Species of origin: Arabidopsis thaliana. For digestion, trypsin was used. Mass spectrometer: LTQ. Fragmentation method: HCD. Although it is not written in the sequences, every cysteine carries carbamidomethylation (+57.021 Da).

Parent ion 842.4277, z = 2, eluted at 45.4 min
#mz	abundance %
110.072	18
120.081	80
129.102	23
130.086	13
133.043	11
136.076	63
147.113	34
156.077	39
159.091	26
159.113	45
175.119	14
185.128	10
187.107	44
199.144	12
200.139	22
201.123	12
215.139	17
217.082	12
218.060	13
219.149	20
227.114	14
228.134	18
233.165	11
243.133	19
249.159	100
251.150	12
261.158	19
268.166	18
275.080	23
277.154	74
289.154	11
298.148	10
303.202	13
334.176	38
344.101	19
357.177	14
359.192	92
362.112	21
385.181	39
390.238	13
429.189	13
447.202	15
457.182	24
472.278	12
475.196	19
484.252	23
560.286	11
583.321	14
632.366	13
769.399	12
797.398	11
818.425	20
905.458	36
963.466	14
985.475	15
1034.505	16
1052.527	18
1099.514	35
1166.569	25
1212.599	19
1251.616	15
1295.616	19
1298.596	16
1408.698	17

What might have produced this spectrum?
{"SVFVDTYETGLIPDK": "99%"}

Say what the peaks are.
147.113 = y1+, 359.192 = y3+, 472.278 = y4+, 1251.616 = y11+, 187.107 = b2+, 334.176 = b3+, 129.102 = y1-H2O+, 130.086 = y1-NH3+, 560.286 = y10-NH3++, 159.113 = a2+, 120.081 = imm F, 136.076 = imm Y

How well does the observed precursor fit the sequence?
The computed m/z is 842.4274; the error is therefore +0.3 ppm.

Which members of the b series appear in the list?
b2 and b3.

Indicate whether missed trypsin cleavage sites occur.
No missed cleavages.

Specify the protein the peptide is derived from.
S-adenosylmethionine synthase 1 (SAM1, P23686), residues 317 to 331 (not unique: other genes encoding it, 1).